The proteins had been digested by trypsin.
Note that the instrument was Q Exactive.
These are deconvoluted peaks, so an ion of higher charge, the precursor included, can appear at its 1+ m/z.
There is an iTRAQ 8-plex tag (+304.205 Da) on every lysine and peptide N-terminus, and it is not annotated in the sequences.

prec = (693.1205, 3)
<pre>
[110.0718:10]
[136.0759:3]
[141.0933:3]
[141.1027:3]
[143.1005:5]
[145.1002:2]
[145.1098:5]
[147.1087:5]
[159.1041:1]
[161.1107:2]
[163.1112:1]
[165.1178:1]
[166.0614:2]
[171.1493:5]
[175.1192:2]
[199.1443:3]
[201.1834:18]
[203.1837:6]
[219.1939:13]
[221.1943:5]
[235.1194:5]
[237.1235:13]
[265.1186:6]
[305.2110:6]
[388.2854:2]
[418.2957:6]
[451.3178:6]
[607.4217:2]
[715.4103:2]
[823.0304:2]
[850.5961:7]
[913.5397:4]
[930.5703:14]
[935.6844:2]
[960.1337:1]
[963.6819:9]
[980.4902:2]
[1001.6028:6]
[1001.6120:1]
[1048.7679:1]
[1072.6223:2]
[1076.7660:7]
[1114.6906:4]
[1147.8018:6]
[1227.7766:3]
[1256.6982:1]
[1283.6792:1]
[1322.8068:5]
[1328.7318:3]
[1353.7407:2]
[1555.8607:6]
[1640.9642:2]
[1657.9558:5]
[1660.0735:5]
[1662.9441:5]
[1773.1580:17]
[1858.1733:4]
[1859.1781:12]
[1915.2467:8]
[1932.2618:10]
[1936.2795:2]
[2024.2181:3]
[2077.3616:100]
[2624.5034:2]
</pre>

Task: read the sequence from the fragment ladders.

The precursor sits at m/z 693.1205 with charge 3+, so the neutral mass is 2076.340 Da.

y ladder, read from the C-terminal end, beginning with water plus a proton (19.018):
y1 451.3178: +432.3000 = K(+304.21)
y2 607.4217: +156.1039 = R
y? 930.5703: +323.1486 = a mass that would fit H + W
y? 1001.6028: +71.0325 = A
y? 1114.6906: +113.0878 = L/I
y? 1227.7766: +113.0860 = L/I
y? 1660.0735: +432.2969 = K(+304.21)
The whole peptide (MH+) lies 417.27 above the last y ion, matching L/I with the terminal +304.21

b series | from N-terminus | start H+ (1.007):
b1 418.2957: +417.2884 = L/I with the terminal +304.21
b2 850.5961: +432.3004 = K(+304.21)
b3 963.6819: +113.0858 = L/I
b4 1076.7660: +113.0841 = L/I
b5 1147.8018: +71.0358 = A

These singly charged ions give only part of the sequence: LKLLA[323.1486]RK. Each L may be isoleucine.

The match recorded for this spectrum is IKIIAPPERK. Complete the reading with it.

- PPE: calculated 323.148, observed 323.1486
Whole peptide: calculated 2076.355 Da, measured 2076.340.

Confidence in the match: 0.99
Fragment ions:
* 305.21 = cleaved tag
* 418.30 = b1
* 451.32 = y1
* 607.42 = y2
* 850.60 = b2
* 913.54 = y5-17
* 930.57 = y5
* 935.68 = a3
* 963.68 = b3
* 1001.60 = y6
* 1048.77 = a4
* 1076.77 = b4
* 1114.69 = y7
* 1147.80 = b5
* 1227.78 = y8
* 1660.07 = y9
* 2077.36 = prec